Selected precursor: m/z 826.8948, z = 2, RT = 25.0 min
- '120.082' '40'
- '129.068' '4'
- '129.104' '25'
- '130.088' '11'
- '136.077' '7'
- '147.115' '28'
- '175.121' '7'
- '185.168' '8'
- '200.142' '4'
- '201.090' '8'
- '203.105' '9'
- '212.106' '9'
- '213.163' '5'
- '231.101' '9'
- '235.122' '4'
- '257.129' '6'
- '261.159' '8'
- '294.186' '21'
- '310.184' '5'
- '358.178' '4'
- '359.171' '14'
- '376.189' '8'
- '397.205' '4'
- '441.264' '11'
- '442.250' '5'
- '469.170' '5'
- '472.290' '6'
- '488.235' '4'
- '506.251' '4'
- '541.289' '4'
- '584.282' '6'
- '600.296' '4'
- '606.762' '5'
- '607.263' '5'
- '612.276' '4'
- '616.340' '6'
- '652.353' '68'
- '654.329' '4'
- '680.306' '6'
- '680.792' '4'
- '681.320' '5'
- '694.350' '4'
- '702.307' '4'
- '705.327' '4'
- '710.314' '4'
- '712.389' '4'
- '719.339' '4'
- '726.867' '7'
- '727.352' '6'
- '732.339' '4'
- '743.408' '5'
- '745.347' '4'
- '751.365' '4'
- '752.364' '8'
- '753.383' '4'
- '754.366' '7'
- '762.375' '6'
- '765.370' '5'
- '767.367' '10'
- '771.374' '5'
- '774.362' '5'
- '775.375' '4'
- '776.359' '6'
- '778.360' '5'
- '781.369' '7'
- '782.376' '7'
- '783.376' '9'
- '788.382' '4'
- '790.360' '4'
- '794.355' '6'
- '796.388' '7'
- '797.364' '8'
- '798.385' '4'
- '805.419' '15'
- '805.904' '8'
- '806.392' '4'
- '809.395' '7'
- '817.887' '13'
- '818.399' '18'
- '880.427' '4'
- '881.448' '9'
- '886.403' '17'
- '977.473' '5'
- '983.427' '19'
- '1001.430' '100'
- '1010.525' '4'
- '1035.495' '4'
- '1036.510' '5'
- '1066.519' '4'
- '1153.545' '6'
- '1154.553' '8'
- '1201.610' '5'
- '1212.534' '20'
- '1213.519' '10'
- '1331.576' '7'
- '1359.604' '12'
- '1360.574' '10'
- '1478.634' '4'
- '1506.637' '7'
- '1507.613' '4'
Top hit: EAVADREDDPNFFK (99%)
Formula: C72H105N19O26 | Precursor error: +16.5 ppm | Matched intensity: 49% | Bond coverage: 9 of 13 | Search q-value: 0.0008 | Organism: Homo sapiens | Precursor neutral mass: 1651.775 Da | Termini: one end was not made by the enzyme
Interpreted peaks: 120.082 -> imm. F, 129.104 -> y1-18, 130.088 -> y1-17, 147.115 -> y1, 201.090 -> b2, 212.106 -> PN internal, 294.186 -> y2, 441.264 -> y3, 442.250 -> VADR internal, 506.251 -> PNFF internal, 584.282 -> y9(2+), 606.762 -> b11(2+), 607.263 -> b11(2+) isotope, 652.353 -> y5, 680.306 -> b12(2+), 762.375 -> y13(2+), 771.374 -> b7, 817.887 -> prec-18(2+), 886.403 -> b8, 983.427 -> b9-18, 1001.430 -> b9, 1212.534 -> b11, 1359.604 -> b12

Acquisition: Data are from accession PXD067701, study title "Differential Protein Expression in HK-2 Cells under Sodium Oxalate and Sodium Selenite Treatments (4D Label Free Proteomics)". The specimen is from Homo sapiens. Recorded for this sample: strain: HK-2; material: cells; treatment: sodium oxalate. The peptides come from proteins digested with trypsin. Instrument: Q Exactive (fragmentation by HCD).